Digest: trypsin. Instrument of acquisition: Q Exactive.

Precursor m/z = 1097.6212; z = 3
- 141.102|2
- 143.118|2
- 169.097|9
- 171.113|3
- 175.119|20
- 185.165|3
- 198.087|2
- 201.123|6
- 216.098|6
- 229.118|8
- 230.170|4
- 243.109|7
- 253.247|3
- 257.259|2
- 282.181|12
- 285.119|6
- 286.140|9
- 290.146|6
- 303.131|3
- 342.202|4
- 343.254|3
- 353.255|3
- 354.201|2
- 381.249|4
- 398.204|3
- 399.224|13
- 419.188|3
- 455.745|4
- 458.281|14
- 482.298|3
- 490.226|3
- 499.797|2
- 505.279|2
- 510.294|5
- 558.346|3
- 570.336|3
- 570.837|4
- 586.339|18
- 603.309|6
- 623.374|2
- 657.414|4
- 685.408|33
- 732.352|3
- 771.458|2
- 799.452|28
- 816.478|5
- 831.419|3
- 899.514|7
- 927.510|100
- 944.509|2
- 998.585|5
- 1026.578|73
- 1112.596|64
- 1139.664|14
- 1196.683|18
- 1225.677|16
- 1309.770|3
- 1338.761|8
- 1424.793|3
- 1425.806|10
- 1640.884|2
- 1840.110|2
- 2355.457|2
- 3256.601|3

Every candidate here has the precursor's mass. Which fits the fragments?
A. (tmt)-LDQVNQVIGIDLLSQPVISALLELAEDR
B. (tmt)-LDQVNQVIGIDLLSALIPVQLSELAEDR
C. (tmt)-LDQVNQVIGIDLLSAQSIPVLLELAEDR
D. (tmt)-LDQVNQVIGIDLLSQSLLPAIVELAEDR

Option D. In terms of matched b and y ions, the counts are 19 for A, 18 for B, 18 for C and 24 for D.

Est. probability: 99%
What each peak is: 141.102 internal-PA-CO, 143.118 internal-IG-CO, 169.097 internal-PA, 171.113 internal-IG, 175.119 y1+, 198.087 internal-SQ-H2O, 201.123 internal-LS, 216.098 internal-SQ, 229.118 internal-ID, 230.170 intact tag, 243.109 internal-NQ, 282.181 internal-LPA, 285.119 internal-SQS-H2O, 286.140 internal-GID, 290.146 y2+, 303.131 internal-SQS, 342.202 internal-IDL, 343.254 b1+, 381.249 internal-PAIV, 399.224 internal-IGID, 419.188 y3+, 458.281 b2+, 490.226 y4+, 510.294 internal-PAIVE, 558.346 a3+, 586.339 b3+, 603.309 y5+, 623.374 internal-PAIVEL, 657.414 a4+, 685.408 b4+, 732.352 y6+, 771.458 a5+, 799.452 b5+, 831.419 y7+, 899.514 a6+, 927.510 b6+, 944.509 y8+, 998.585 a7+, 1026.578 b7+, 1112.596 y10+, 1139.664 b8+, 1196.683 b9+, 1225.677 y11+, 1309.770 b10+, 1338.761 y12+, 1424.793 b11+, 1425.806 y13+, 1640.884 y15+